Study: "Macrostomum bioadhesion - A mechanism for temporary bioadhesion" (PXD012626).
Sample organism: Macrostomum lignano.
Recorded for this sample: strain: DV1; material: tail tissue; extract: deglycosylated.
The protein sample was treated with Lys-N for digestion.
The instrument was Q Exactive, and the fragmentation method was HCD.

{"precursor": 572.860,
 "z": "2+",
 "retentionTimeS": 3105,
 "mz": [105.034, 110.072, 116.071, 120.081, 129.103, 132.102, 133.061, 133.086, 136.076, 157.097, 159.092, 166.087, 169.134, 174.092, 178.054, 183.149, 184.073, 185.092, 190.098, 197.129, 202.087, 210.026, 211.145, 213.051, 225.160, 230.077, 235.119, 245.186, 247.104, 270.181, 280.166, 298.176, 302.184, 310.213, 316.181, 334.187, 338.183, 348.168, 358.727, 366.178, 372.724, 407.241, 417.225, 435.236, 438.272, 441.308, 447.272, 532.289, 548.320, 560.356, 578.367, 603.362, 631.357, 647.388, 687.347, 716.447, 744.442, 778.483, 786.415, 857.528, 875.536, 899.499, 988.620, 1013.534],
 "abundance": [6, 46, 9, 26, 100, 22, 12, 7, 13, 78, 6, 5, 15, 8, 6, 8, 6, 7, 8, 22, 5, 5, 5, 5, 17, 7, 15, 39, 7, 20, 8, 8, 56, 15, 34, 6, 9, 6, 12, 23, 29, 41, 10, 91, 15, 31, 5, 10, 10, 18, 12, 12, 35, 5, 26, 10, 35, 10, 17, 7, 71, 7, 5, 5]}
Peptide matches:
1. GVLPSIHPVLL (confidence 99%)
Modifications: none | Monoisotopic mass: 1143.7016 Da | Bond coverage: 7 of 10 | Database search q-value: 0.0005 | Cleavage: one end was not made by the enzyme
Interpreted peaks:
a2	129.10
PSIH internal	435.24
b2	157.10
y8	875.54
Imm-H	110.07
y2	245.19
PSIHPV internal	631.36
y4	441.31
y1	132.10
b3	270.18
y8(2+)	438.27
VLP internal	310.21
y5	578.37
PSIHP internal	532.29
y7	778.48
SIH internal	338.18
LPS-18 internal	280.17
LPS internal	298.18
y8-18	857.53
HPV internal	334.19
IHPV internal	447.27
y9	988.62